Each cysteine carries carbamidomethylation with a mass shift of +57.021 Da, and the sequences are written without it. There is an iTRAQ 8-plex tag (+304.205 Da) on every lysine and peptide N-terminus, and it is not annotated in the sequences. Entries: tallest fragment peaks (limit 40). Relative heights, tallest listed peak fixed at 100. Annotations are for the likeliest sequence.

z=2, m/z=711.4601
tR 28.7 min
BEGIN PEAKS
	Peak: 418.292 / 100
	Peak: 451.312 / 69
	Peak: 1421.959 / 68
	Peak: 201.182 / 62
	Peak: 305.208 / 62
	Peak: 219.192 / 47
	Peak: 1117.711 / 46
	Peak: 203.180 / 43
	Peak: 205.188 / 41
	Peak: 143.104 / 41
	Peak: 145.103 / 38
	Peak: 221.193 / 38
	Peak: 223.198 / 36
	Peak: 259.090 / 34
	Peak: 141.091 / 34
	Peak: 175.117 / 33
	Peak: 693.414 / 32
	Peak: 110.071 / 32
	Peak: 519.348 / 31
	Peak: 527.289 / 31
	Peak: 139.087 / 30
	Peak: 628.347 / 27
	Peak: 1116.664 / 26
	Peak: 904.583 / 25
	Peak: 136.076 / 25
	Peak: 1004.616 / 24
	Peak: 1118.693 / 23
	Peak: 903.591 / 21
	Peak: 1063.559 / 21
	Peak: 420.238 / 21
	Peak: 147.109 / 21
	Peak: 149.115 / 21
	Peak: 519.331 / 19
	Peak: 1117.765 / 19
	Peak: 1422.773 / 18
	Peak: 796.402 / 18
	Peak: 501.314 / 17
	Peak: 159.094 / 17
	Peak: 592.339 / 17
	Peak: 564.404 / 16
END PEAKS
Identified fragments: 451.312: y1 +K; 564.404: y2 +L; 903.591: y5 +PLE; 1004.616: y6 +T; 418.292: b1 +L; 519.348: b2 +T
Candidate sequences:
  LTPLELK | 0.80
  ITPLEIK | 0.10
I/L variants: identical fragment masses.
Precursor neutral mass: 1420.906 Da

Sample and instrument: The sample was obtained from Felis catus. Sample details: time: 7 days post-infection. Enzyme used for proteolysis: trypsin. Measurements were performed with TripleTOF 5600 as the instrument.